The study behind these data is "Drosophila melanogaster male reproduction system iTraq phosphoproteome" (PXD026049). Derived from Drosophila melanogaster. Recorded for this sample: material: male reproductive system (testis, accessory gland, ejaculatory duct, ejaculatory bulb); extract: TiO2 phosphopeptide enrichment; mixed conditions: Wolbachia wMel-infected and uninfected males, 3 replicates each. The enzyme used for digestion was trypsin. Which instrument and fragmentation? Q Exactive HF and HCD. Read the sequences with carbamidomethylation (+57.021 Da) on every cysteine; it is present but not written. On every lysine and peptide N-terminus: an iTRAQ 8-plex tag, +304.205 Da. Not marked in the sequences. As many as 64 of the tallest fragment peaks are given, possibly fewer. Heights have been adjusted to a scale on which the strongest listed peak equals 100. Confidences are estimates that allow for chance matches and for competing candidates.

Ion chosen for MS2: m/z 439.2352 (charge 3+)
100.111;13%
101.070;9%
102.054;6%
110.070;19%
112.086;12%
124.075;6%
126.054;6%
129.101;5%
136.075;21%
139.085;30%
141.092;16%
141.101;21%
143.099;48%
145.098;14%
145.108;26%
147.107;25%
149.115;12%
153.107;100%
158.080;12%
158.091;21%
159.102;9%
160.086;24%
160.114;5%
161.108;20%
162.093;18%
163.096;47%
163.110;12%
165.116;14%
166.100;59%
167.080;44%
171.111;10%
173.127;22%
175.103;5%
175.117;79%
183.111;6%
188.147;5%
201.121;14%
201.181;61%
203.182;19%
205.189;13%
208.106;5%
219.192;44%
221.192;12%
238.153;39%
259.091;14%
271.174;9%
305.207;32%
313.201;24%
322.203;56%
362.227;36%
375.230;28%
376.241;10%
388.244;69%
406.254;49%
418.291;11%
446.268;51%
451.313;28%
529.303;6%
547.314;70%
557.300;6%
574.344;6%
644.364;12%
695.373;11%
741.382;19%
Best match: TVS[Phospho]PTASIR (98%)
Modified residues: phosphorylation on S3
Calculated monoisotopic mass: 1314.6851 Da
Share of listed intensity explained: 24%
Bond coverage: 6 of 8
Neutral mass: 1314.684 Da
Order not fixed by the main ion series: V2-S3, S7-I8
What each peak is:
mz,ion
175.117,y1
375.230,y3
446.268,y4
547.314,y5
644.364,y6
406.254,b1
158.091,y1-NH3
271.174,y2-NH3
529.303,y5-H2O
574.344,b3-H3PO4
112.086,R-NH3 immonium
305.207,cleaved tag